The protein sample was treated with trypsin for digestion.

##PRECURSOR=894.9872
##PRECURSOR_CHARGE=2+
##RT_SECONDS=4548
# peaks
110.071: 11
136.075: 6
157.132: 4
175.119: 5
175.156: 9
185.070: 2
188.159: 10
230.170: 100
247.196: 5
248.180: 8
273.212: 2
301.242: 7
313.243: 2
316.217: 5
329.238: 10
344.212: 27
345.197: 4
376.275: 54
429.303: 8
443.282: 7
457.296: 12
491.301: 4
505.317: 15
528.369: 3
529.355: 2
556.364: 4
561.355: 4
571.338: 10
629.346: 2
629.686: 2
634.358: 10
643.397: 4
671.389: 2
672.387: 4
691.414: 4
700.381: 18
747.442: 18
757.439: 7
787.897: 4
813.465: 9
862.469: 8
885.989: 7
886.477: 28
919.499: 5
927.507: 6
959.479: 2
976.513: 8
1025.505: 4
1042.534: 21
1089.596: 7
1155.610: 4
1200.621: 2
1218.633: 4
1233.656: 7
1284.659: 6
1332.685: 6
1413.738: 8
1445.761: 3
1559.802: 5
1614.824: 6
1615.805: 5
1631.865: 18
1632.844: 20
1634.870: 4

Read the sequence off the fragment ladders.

The 2+ precursor ion, m/z 894.9872, has neutral mass 1787.960 Da.

In the y series, reading runs from the C-terminus and begins at water plus a proton (19.018):
y1 376.275: +357.257 = K(+229.16)
y2 505.317: +129.042 = E
y3 634.358: +129.041 = E
y4 747.442: +113.084 = L/I
y5 862.469: +115.027 = D
y6 976.513: +114.044 = N
y7 1089.596: +113.083 = L/I
y8 1218.633: +129.037 = E
y9 1332.685: +114.052 = N
y10 1445.761: +113.076 = L/I
Final y -> MH+: 343.21 = N with the terminal +229.16

b series | from N-terminus | start H+ (1.007):
b1 344.212: +343.205 = N with the terminal +229.16
b2 457.296: +113.084 = L/I
b3 571.338: +114.042 = N
b4 700.381: +129.043 = E
b5 813.465: +113.084 = L/I
b6 927.507: +114.042 = N
b7 1042.534: +115.027 = D
b8 1155.610: +113.076 = L/I
b9 1284.659: +129.049 = E
From the final b ion to the whole peptide (MH+ minus water): 486.30 = a gap that fits E + K(+229.16) (order open)

Match = [+229.1629]-NLNELNDIEEK[+229.1629], mass (calc.) = 1787.967 Da. Caveat: nothing in these steps tells L from I.

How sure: good
Ion assignments: y1 = 376.28 | y2 = 505.32 | y3 = 634.36 | y4 = 747.44 | y5 = 862.47 | y6 = 976.51 | y7 = 1089.60 | y8 = 1218.63 | y9 = 1332.69 | y10 = 1445.76 | b1 = 344.21 | b2 = 457.30 | b3 = 571.34 | b4 = 700.38 | b5 = 813.47 | b6 = 927.51 | b7 = 1042.53 | b8 = 1155.61 | b9 = 1284.66 | y6-17 = 959.48 | y8-18 = 1200.62 | b7-17 = 1025.51 | a1 = 316.22 | a2 = 429.30 | a4 = 672.39 | precursor-18(2+) = 885.99 | precursor-17(2+) = 886.48 | whole tag = 230.17